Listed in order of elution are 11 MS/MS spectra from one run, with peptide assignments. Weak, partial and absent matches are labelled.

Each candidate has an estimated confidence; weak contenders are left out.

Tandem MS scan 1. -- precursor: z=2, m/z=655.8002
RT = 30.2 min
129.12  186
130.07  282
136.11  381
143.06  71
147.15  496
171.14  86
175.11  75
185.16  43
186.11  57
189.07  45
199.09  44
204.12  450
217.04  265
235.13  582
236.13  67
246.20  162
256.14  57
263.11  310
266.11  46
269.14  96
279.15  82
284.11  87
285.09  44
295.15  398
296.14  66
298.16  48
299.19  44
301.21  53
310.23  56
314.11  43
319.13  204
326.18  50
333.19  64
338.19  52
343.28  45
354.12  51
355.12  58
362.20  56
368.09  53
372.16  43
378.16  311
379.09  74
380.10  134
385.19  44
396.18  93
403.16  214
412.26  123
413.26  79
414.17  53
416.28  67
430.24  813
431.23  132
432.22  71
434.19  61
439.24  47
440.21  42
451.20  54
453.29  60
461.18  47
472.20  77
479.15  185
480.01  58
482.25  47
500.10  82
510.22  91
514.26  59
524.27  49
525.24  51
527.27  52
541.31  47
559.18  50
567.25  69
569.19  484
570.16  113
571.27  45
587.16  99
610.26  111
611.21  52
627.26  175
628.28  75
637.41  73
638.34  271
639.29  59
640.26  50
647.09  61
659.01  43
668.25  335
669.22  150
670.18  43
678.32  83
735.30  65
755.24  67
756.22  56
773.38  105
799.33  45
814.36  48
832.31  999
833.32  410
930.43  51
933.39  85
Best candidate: VYDTPGPC[+47.9847]PSVK
Confidence in the match: probable
Ions assigned:
129.12 y1-H2O+
130.07 y1-NH3+
136.11 Imm-Y
147.15 y1+
235.13 a2+
246.20 y2+
263.11 b2+
333.19 y3+
378.16 b3+
379.09 b3+ 13C
412.26 y4-H2O+
430.24 y4+
431.23 y4+ 13C
451.20 a4+
461.18 b4-H2O+
479.15 b4+
480.01 b4+ 13C
678.32 y6+
735.30 y7+
814.36 y8-H2O+
832.31 y8+
833.32 y8+ 13C
933.39 y9+

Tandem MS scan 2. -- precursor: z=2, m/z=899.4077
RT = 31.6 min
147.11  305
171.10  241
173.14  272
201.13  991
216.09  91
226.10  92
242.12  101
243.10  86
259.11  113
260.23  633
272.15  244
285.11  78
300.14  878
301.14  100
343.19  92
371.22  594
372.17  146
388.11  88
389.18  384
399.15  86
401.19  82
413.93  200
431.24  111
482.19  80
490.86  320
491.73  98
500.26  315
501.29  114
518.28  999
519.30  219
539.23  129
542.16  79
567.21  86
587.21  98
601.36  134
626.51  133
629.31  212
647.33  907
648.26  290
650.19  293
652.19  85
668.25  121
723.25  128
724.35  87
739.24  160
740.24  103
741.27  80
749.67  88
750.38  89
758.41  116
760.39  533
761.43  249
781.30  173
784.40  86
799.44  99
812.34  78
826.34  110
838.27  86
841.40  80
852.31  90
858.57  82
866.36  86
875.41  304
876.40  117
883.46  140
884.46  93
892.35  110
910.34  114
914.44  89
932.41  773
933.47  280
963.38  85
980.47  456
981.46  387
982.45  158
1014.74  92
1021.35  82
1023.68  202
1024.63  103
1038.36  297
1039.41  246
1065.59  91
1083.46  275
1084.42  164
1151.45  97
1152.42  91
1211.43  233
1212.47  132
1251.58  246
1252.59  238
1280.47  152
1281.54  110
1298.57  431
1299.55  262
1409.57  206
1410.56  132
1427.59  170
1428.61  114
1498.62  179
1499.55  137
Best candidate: AEVAESKC[+47.9847]GDLEEELK
Confidence in the match: probable
Ions assigned:
147.11 y1+
173.14 a2+
201.13 b2+
260.23 y2+
272.15 a3+
300.14 b3+
343.19 a4+
371.22 b4+
389.18 y3+
482.19 b5-H2O+
500.26 b5+
518.28 y4+
519.30 y4+ 13C
542.16 y9++
587.21 b6+
629.31 y5-H2O+
647.33 y5+
648.26 y5+ 13C
760.39 y6+
761.43 y6+ 13C
799.44 y14++
866.36 b8+
875.41 y7+
876.40 y7+ 13C
914.44 y8-H2O+
932.41 y8+
933.47 y8+ 13C
1021.35 b10-NH3+
1038.36 b10+
1039.41 b10+ 13C
1083.46 y9+
1084.42 y9+ 13C
1151.45 b11+
1211.43 y10+
1212.47 y10+ 13C
1280.47 b12+
1298.57 y11+
1299.55 y11+ 13C
1409.57 b13+
1427.59 y12+
1428.61 y12+ 13C
1498.62 y13+
1499.55 y13+ 13C

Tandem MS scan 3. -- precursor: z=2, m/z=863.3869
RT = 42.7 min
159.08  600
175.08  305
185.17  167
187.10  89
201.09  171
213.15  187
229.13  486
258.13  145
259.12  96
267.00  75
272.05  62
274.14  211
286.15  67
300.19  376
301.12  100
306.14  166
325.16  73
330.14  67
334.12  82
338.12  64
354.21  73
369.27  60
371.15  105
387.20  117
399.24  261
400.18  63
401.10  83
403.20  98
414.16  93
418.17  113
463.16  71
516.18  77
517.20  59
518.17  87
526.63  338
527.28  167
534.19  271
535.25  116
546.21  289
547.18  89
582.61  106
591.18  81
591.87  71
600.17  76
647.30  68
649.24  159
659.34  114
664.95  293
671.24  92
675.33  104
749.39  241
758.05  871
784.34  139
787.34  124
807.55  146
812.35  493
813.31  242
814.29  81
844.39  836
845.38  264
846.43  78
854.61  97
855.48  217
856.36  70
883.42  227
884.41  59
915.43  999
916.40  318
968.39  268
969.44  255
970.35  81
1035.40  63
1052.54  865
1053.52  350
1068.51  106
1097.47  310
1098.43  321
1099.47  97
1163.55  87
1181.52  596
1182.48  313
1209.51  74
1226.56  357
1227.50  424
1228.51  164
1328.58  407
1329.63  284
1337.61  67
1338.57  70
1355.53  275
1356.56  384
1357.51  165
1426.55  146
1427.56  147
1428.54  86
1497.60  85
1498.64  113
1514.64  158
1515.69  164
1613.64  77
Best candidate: IDAAEEEK[+27.9949]YDMEVR
Confidence in the match: probable
Ions assigned:
175.08 y1+
201.09 a2+
229.13 b2+
272.05 a3+
274.14 y2+
300.19 b3+
354.21 b4-NH3+
371.15 b4+
403.20 y3+
516.18 y4-H2O+
534.19 y4+
535.25 y4+ 13C
649.24 y5+
749.39 y12++
812.35 y6+
813.31 y6+ 13C
854.61 precursor-H2O++
968.39 y7+
1097.47 y8+
1209.51 y9-NH3+
1226.56 y9+
1337.61 y10-H2O+
1338.57 y10-NH3+
1355.53 y10+
1426.55 y11+
1427.56 y11+ 13C
1497.60 y12+

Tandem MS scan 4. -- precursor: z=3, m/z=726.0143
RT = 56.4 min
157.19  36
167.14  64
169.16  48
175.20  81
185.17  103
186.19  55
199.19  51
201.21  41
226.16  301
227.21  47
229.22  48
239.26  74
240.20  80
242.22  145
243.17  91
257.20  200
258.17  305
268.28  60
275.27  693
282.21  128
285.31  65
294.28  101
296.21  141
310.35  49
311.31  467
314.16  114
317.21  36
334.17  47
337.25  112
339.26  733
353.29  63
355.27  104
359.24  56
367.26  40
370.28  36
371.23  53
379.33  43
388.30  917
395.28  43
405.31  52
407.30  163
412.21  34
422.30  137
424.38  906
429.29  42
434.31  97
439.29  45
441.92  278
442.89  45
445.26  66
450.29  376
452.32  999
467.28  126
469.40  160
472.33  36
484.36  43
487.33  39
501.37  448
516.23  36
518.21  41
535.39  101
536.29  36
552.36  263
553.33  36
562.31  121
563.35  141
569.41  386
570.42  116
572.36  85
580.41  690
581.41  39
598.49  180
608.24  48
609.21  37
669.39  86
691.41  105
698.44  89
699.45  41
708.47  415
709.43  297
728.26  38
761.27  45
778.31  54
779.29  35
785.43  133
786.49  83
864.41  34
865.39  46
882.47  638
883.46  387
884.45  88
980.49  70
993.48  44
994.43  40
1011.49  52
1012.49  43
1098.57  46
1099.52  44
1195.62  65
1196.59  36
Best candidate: AMNQYGLSDPSEPSEPIALR picked at isotope +1
Confidence in the match: possible
Next best: AMNQ[+0.9840]YGLSDPSEPSEPIALR (unlikely)
Ions assigned (best match):
175.20 y1+
185.17 b2-H2O+
317.21 b3+
359.24 y3+
441.92 y8++
445.26 b4+
472.33 y4+
552.36 y5-NH3+
553.33 y5-NH3+ 13C
569.41 y5+
570.42 y5+ 13C
598.49 y11++
608.24 b5+
698.44 y6+
778.31 b7+
779.29 b7+ 13C
785.43 y7+
786.49 y7+ 13C
865.39 b8+
882.47 y8+
883.46 y8+ 13C
980.49 b9+
1011.49 y9+
1098.57 y10+
1195.62 y11+
1196.59 y11+ 13C

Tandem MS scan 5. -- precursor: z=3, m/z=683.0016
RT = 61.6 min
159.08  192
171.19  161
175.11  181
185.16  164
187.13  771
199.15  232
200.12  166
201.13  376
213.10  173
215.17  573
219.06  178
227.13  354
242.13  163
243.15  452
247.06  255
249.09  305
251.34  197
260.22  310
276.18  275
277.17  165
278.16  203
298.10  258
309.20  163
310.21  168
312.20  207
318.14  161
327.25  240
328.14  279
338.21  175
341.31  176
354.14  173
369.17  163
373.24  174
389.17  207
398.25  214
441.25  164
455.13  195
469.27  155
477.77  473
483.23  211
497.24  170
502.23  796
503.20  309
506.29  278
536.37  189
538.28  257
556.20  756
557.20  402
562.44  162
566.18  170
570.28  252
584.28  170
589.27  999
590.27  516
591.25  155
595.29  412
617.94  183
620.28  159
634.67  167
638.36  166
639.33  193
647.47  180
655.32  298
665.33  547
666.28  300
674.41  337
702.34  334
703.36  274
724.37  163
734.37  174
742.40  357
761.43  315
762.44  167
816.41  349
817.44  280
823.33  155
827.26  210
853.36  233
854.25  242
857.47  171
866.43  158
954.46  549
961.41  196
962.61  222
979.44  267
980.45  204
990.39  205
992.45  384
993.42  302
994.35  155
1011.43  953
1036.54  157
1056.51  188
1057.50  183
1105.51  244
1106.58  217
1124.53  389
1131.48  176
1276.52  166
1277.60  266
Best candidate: TLPETLDPAEYN[+0.9840]ISPETR
Confidence in the match: likely
Ions assigned:
175.11 y1+
187.13 a2+
215.17 b2+
276.18 y2+
312.20 b3+
441.25 b4+
502.23 y4+
503.20 y4+ 13C
589.27 y5+
590.27 y5+ 13C
639.33 y11++
655.32 b6+
702.34 y6+
1277.60 y11+

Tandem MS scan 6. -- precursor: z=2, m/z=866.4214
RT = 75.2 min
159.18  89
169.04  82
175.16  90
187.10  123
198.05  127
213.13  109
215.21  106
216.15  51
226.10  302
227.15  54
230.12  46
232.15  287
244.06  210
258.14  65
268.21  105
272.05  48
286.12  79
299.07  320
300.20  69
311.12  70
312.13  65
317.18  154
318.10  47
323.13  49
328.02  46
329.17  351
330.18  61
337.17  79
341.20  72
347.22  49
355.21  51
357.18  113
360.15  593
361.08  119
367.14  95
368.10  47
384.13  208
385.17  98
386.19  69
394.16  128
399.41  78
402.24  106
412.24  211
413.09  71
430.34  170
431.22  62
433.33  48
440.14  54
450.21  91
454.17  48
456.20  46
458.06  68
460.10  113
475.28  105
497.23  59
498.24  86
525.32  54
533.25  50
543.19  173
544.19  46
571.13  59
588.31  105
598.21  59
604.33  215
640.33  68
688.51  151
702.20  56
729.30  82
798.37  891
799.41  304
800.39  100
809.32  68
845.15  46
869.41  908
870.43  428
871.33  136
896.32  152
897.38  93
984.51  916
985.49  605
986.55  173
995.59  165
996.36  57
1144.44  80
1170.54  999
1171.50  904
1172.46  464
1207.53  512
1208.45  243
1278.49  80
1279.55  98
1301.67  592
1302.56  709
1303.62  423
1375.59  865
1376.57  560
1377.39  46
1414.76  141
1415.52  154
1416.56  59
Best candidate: GSATLMWDAPLLDGGAR picked at isotope +1
Confidence in the match: possible
Ions assigned:
159.18 Imm-W
175.16 y1+
198.05 b3-H2O+
286.12 y3-NH3+
299.07 b4-H2O+
317.18 b4+
360.15 y4+
361.08 y4+ 13C
402.24 a5+
412.24 b5-H2O+
413.09 b5-H2O+ 13C
458.06 y5-NH3+
475.28 y5+
533.25 a6+
543.19 b6-H2O+
588.31 y6+
729.30 b7-H2O+
798.37 y8+
799.41 y8+ 13C
869.41 y9+
870.43 y9+ 13C
984.51 y10+
985.49 y10+ 13C
1170.54 y11+
1171.50 y11+ 13C
1301.67 y12+
1414.76 y13+

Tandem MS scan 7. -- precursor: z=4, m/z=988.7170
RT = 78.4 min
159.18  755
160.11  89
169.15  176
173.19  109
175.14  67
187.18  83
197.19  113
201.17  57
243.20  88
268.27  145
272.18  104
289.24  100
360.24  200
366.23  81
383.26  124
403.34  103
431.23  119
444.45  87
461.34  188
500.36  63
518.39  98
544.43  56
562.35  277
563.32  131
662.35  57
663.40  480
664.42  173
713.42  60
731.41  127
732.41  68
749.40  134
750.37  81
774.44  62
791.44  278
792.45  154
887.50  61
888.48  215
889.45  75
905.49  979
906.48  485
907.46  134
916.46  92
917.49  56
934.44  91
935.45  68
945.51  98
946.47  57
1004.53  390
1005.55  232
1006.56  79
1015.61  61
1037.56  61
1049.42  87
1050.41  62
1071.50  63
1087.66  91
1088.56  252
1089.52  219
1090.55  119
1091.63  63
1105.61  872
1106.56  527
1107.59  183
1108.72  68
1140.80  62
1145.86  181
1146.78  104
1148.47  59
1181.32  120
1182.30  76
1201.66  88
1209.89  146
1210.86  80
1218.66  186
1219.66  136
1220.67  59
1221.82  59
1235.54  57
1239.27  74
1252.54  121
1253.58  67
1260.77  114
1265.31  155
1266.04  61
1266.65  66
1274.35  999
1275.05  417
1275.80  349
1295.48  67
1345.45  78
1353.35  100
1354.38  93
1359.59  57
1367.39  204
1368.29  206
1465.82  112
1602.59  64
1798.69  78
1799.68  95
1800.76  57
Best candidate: APVYSGSSPVSGYFVDFREEDAGEWITVNQTTTAS[+27.9949]R
Confidence in the match: possible
Next best: APVYSGSSPVSGYFVDFREEDAGEWITVNQTTT[+27.9949]ASR (unlikely); APVYSGSSPVSGYFVDFREEDAGEWITVNQTT[+27.9949]TASR (unlikely)
Too few site-determining ions to place the modification firmly.
Ions assigned (best match):
159.18 Imm-W
169.15 b2+
175.14 y1+
268.27 b3+
272.18 y2-H2O+
431.23 b4+
500.36 b5-H2O+
518.39 b5+
563.32 y5+
662.35 b7+
664.42 y6+
731.41 b8-H2O+ or y19+++
749.40 b8+
750.37 b8+ 13C
774.44 y7-H2O+
792.45 y7+
888.48 y8-H2O+
906.48 y8+
907.46 y8+ 13C
945.51 b10+
946.47 b10+ 13C
1004.53 a11+
1005.55 y9+
1006.56 y9+ 13C
1071.50 b12-H2O+
1087.66 y19-H2O++
1106.56 y10+
1107.59 y10+ 13C
1145.86 b21++ or y31+++
1181.32 b22++
1201.66 y11-H2O+
1209.89 b23++
1218.66 y21-H2O++
1219.66 y11+
1220.67 y11+ 13C
1252.54 b13+
1253.58 b13+ 13C
1265.31 b24-H2O++
1274.35 b24++
1367.39 b25++
1602.59 y28++

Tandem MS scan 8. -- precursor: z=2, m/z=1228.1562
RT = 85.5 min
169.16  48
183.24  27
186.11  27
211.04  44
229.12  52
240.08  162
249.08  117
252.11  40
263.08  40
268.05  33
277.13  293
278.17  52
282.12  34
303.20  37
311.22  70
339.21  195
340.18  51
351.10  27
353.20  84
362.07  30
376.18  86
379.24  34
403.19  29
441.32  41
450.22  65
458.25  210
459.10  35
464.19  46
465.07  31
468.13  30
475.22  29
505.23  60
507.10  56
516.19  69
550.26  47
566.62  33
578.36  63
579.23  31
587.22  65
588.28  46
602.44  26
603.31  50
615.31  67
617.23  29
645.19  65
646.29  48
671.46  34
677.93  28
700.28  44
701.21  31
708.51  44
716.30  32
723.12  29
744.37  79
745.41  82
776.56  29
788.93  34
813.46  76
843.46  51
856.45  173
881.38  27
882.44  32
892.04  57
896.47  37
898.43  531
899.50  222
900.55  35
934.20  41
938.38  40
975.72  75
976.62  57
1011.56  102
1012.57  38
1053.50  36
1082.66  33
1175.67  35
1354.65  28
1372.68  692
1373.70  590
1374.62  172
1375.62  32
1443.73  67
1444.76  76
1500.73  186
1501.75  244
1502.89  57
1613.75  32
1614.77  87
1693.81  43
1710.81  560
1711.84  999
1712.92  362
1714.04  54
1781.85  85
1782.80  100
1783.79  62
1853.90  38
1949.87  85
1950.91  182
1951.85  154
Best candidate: no peptide assigned

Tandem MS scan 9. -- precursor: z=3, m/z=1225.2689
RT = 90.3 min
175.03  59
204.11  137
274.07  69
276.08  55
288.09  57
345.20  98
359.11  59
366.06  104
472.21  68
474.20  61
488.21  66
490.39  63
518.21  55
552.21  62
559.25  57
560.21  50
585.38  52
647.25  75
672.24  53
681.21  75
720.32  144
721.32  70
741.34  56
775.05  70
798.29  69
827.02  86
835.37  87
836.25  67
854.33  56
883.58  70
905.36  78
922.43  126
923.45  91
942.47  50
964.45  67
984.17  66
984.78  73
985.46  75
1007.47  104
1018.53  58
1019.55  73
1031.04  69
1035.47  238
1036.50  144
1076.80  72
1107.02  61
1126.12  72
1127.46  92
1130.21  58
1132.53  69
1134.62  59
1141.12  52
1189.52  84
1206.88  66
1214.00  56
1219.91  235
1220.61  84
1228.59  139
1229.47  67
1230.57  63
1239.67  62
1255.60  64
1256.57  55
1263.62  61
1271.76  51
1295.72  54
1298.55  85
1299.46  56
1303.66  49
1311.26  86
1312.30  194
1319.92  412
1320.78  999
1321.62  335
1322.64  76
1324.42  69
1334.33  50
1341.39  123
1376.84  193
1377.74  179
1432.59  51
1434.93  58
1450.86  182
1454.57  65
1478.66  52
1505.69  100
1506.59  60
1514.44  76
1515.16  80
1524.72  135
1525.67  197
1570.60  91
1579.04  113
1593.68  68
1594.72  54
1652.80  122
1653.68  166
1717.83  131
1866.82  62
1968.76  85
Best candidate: KIEFEQFLPMMQAISNNKD[-18.0106]QATYEDFVEGLR
Confidence in the match: probable
Ions assigned:
175.03 y1+
288.09 y2+
345.20 y3+
474.20 y4+
647.25 b5+
720.32 y6+
721.32 y6+ 13C
827.02 y14++
835.37 y7+
905.36 b7-NH3+
922.43 b7+
923.45 b7+ 13C
964.45 y8+
1007.47 a8+
1018.53 b8-NH3+
1035.47 b8+
1036.50 b8+ 13C
1127.46 y9+
1132.53 b9+
1228.59 y10+
1229.47 y10+ 13C
1263.62 b10+
1271.76 y22++
1311.26 y23-H2O++
1319.92 y23++
1376.84 y24++
1514.44 y26++
1524.72 y13+
1579.04 y27++
1593.68 b13+
1594.72 b13+ 13C
1652.80 y14+

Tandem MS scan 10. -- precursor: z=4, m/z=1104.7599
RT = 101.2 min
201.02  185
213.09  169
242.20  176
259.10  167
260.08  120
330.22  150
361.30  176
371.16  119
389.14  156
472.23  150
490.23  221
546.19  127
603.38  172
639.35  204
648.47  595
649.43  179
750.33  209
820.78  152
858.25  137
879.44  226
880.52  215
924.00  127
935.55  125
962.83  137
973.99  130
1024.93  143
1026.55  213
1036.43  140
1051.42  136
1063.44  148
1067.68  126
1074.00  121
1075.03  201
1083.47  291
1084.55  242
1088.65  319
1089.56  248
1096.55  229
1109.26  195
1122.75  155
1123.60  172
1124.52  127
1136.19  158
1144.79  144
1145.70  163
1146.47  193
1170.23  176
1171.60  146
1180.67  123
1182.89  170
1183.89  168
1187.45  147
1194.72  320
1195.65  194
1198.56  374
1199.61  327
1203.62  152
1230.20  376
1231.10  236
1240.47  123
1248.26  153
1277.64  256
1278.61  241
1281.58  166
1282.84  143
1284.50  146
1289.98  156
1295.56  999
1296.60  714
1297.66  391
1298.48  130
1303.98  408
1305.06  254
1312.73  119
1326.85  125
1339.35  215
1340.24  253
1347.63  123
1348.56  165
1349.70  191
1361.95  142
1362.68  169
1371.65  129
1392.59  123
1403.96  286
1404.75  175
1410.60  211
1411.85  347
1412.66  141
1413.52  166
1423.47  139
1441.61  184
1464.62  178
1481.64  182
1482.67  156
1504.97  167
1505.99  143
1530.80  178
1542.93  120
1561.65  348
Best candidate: no confident match

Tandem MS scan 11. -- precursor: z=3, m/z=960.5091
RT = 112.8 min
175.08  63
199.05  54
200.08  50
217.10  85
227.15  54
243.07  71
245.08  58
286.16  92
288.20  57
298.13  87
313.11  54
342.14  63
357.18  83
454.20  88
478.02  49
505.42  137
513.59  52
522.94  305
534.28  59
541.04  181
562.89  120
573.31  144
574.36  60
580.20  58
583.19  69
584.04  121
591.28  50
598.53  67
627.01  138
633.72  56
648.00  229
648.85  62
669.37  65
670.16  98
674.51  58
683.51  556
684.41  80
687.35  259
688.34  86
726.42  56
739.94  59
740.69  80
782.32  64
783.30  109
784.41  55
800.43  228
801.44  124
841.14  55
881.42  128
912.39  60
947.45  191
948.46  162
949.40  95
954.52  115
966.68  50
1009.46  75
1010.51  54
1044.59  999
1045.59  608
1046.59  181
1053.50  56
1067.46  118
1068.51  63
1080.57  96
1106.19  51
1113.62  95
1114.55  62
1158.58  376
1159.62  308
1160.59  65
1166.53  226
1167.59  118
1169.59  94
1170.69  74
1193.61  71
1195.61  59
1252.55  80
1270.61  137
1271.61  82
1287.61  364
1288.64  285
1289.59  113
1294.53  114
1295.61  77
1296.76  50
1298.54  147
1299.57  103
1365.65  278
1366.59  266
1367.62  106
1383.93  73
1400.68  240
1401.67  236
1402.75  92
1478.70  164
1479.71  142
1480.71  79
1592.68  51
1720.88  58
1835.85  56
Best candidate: LGDPAEYAHLVQAIIENPFLNGEVIR picked at isotope +1
Confidence in the match: likely
Next best: LGDPAEYAHLVQAIIEN[+0.9840]PFLNGEVIR (unlikely); LGDPAEYAHLVQAIIENPFLN[+0.9840]GEVIR (unlikely)
Ions assigned (best match):
175.08 y1+
286.16 b3+
288.20 y2+
454.20 b5+
522.94 y9++
534.28 b10++
573.31 y5+
574.36 y5+ 13C
583.19 b6+
584.04 b11++
648.00 b12++
669.37 y6-H2O+
683.51 b13++
687.35 y6+
688.34 y6+ 13C
739.94 b14++
782.32 y7-H2O+
783.30 y7-NH3+
784.41 y7-NH3+ 13C
800.43 y7+
801.44 y7+ 13C
947.45 y8+
966.68 b18++
1044.59 y9+
1045.59 y9+ 13C
1067.46 b10+
1068.51 b10+ 13C
1158.58 y10+
1159.62 y10+ 13C
1166.53 b11+
1167.59 b11+ 13C
1270.61 y11-NH3+
1271.61 y11-NH3+ 13C
1287.61 y11+
1288.64 y11+ 13C
1294.53 b12+
1295.61 b12+ 13C
1365.65 b13+
1366.59 b13+ 13C
1400.68 y12+
1401.67 y12+ 13C
1478.70 b14+
1479.71 b14+ 13C
1720.88 b16+

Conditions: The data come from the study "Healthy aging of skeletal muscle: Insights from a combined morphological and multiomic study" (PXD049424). Sample source (organism): Homo sapiens. Experimental condition: material: skeletal muscle biopsy; clinical group: healthy (no neuromuscular disorder); extract: whole tissue protein lysate, tryptic digest. Digestion was done with trypsin. Data were collected with HCD fragmentation on Orbitrap Fusion Lumos. MS2 resolution: low (0.5 m/z tolerance).